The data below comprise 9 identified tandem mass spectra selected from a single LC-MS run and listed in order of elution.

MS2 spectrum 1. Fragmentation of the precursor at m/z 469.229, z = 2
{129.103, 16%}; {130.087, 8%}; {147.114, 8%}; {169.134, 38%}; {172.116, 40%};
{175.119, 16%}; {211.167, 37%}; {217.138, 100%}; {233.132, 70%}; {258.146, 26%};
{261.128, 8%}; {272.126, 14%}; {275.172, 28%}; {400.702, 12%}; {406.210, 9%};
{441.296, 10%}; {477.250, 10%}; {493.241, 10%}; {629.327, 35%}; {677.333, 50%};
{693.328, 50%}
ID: M[Oxidation]IAEAMQK
Probability: 0.99
Molecular formula: C38H68N10O13S2
Explained intensity: 42%
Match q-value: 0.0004
Peaks accounted for: y1 +K 147.114, y2 +Q 275.172, y3 +M 406.210, y4 +A 477.250, y6 +AE 677.333, b2 +M[Oxidation]I 261.128, y1-H2O 129.103, y1-NH3 130.087, y2-NH3 258.146, a2 233.132, int(AEA) 272.126

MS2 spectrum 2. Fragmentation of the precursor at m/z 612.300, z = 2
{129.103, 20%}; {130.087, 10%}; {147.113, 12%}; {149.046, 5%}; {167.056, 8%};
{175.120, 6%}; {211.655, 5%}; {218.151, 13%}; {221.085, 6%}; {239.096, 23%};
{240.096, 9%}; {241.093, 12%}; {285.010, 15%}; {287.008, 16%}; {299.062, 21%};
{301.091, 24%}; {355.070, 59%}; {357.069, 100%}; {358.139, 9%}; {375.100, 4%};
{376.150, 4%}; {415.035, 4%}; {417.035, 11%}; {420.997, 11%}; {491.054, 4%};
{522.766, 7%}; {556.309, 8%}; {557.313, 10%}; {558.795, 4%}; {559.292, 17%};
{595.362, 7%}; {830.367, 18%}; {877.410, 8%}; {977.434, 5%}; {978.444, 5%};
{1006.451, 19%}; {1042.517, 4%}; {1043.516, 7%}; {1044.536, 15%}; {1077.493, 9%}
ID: LSDRFEEEAK
Probability: 0.90
Molecular formula: C52H82N14O20
Explained intensity: 16%
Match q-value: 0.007
Peaks accounted for: y1 +K 147.113, y2 +A 218.151, b7 877.410, b8 +E 1006.451, b9 +A 1077.493, y1-H2O 129.103, y1-NH3 130.087

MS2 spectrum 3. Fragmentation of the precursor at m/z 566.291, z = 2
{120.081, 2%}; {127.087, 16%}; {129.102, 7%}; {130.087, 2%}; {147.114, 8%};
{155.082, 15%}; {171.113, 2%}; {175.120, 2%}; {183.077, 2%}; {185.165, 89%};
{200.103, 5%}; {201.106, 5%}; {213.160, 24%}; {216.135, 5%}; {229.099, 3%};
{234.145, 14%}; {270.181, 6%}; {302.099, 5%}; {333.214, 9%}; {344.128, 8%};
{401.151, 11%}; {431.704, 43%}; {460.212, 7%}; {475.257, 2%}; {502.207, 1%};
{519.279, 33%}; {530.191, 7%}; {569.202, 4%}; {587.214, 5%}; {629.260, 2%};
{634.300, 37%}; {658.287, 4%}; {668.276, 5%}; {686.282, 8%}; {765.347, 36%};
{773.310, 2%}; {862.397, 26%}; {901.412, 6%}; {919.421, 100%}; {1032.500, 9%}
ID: VLGPMDGEVSK
Probability: 0.99
Molecular formula: C48H82N12O17S
Explained intensity: 93%
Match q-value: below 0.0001
Peaks accounted for: y1 +K 147.114, y2 +S 234.145, y3 +V 333.214, y5 +GE 519.279, y6 +D 634.300, y7 +M 765.347, y8 +P 862.397, y8^2 431.704, y9 +G 919.421, y9^2 460.212, y10 +L 1032.500, b2 +VL 213.160, b3 +G 270.181, y1-H2O 129.102, y1-NH3 130.087, y2-H2O 216.135, y9-H2O 901.412, a2 185.165, int(GP-CO) 127.087, int(GP) 155.082, int(LG) 171.113, int(PM-CO) 201.106, int(PM) 229.099, int(DGE) 302.099, int(PMD) 344.128, int(GPMD) 401.151, int(PMDGE) 530.191, int(PMDGEV) 629.260

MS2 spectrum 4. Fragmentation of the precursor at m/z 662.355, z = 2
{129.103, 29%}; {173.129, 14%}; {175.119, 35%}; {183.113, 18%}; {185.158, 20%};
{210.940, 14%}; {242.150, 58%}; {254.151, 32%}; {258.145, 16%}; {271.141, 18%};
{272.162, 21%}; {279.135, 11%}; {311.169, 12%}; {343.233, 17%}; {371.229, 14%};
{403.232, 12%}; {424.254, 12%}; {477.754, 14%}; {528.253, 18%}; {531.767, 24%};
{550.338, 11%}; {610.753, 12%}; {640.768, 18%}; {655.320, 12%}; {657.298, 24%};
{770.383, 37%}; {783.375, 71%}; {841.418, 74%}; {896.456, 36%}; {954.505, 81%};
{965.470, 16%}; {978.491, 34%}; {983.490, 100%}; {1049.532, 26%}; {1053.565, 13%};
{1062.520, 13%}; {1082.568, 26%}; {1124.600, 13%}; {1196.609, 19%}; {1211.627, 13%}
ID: GALVSIGAHDIDR
Probability: 0.99
Molecular formula: C56H94N18O19
Explained intensity: 37%
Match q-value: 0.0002
Peaks accounted for: y1 +R 175.119, y3 +ID 403.232, y5 +HD 655.320, y7 +GA 783.375, y8 +I 896.456, y9 +S 983.490, y10 +V 1082.568, b3 +GAL 242.150, y9-H2O 965.470, int(SIG) 258.145, int(ALVS) 371.229

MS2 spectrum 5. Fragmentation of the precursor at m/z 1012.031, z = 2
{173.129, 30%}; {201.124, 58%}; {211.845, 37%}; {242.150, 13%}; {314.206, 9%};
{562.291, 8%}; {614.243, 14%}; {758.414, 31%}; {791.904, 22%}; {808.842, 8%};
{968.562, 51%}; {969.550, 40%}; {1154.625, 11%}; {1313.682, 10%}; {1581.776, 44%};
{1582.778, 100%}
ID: TVLQPGDASGEPLPVTASQR
Probability: 0.90
Molecular formula: C86H143N25O31
Explained intensity: 53%
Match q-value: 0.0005
Peaks accounted for: y5 562.291, y7 +PV 758.414, y9 +PL 968.562, y11 +GE 1154.625, y16 1581.776, b2 +TV 201.124, b3 +L 314.206, a2 173.129, int(LQ) 242.150

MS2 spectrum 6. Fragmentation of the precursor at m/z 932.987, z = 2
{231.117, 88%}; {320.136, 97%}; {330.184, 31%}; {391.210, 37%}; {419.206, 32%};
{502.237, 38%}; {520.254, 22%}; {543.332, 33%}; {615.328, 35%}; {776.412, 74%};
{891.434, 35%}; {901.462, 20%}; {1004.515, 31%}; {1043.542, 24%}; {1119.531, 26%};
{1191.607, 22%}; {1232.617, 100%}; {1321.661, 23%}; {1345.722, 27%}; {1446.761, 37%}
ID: VMVITMFGDEAKPWLK
Probability: 0.90
Molecular formula: C87H137N19O22S2
Explained intensity: 24%
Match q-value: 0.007
Peaks accounted for: y4 543.332, y9 1043.542, y11 +MF 1321.661, b2 +VM 231.117, b3 +V 330.184

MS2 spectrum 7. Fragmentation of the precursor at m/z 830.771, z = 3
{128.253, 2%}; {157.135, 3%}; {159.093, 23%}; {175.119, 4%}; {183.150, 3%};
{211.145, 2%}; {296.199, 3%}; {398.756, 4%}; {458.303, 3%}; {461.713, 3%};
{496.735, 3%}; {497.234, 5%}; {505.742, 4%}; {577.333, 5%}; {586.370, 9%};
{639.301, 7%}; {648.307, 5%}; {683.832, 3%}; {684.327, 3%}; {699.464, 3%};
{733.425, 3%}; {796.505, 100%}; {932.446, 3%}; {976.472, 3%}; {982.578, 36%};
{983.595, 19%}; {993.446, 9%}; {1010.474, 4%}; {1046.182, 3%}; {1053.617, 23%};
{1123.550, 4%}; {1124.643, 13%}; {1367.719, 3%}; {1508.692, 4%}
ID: QIEGHTIC[Carbamidomethyl]ALGDAAAWPIQGLIR
Probability: 0.99
Molecular formula: C110H176N32O32S
Explained intensity: 86%
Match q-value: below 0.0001
Peaks accounted for: y1 +R 175.119, y4 +GLI 458.303, y5 +Q 586.370, y6 +I 699.464, y7 +P 796.505, y7^2 398.756, y8 +W 982.578, y9 +A 1053.617, y10 +A 1124.643, y13 +GDA 1367.719, b9 1010.474, b9^2 505.742, b10 +L 1123.550, b12^2 +GD 648.307, b13^2 +A 683.832, b15 +AA 1508.692, b8-NH3^2 461.713, b9-NH3 993.446, b9-H2O^2 496.735, b9-NH3^2 497.234, b12-H2O^2 639.301, int(PI-CO) 183.150, int(PI) 211.145, imm. W 159.093, b13^2 13C 684.327

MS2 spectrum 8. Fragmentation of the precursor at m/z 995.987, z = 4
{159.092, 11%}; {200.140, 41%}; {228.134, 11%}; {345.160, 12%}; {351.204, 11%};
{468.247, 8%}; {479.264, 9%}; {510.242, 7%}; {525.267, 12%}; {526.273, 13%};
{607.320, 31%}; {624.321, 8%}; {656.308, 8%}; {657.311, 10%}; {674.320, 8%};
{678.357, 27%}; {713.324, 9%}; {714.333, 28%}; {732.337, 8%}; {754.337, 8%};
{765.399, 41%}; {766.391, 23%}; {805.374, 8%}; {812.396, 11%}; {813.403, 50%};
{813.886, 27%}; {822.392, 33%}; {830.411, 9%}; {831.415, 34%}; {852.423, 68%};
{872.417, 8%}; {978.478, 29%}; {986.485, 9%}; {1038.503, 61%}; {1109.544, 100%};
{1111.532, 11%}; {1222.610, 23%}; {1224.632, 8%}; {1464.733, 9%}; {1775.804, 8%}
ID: NISSGVAHVNSTFNNTMITITDAQGNAIAWSSAGAQGFK
Probability: 0.90
Molecular formula: C171H266N50O58S
Explained intensity: 68%
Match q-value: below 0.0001
Peaks accounted for: y3 +GFK 351.204, y4 +Q 479.264, y6 +GA 607.320, y7 +A 678.357, y8 +S 765.399, y9 +S 852.423, y10 +W 1038.503, y11 +A 1109.544, y12 +I 1222.610, y15 +GNA 1464.733, b2 +NI 228.134, b8 766.391, b16^2 822.392, b16-H2O^2 813.403, b16-NH3^2 813.886, a2 200.140, imm. W 159.092

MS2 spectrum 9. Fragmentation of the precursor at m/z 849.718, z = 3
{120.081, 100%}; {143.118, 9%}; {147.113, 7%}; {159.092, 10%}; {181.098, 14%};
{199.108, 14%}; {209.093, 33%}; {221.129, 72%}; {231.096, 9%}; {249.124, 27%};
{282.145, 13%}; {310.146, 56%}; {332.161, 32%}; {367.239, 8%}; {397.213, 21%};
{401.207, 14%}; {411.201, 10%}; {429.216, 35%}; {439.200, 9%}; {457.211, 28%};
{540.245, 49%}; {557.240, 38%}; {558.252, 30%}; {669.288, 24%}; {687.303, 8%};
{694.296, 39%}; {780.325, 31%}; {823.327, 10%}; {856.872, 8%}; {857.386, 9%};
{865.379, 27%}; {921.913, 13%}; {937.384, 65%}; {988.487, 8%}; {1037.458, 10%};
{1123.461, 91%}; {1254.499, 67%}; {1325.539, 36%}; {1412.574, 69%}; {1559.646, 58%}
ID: EPTFTELGIFSAMWNEHC[Carbamidomethyl]SYK
Probability: 0.99
Molecular formula: C115H163N27O35S2
Explained intensity: 75%
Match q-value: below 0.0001
Peaks accounted for: y1 +K 147.113, y3 +SY 397.213, y3^2 199.108, y4 +C[Carbamidomethyl] 557.240, y5 +H 694.296, y7 +NE 937.384, y8 +W 1123.461, y9 +M 1254.499, y10 +A 1325.539, y11 +S 1412.574, y12 +F 1559.646, y12^2 780.325, y14^2 +GI 865.379, y15^2 +L 921.913, b9 988.487, y14-NH3^2 856.872, b2-H2O 209.093, b4-H2O 457.211, b5-H2O 558.252, b6-H2O 687.303, int(TF-CO) 221.129, int(TE) 231.096, int(TF) 249.124, imm. F 120.081, imm. W 159.092

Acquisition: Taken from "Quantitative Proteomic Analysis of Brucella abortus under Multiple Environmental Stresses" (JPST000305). Species: Brucella abortus. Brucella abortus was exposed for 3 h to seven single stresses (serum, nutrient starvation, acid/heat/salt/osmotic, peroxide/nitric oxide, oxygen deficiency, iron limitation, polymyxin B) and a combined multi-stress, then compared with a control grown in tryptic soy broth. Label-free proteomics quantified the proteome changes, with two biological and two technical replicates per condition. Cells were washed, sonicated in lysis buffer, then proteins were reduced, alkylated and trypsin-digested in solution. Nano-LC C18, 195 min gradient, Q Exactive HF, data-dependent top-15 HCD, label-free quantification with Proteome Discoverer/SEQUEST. Sample conditions: strain: 104-M; material: cells. Peptides were generated by digestion with trypsin.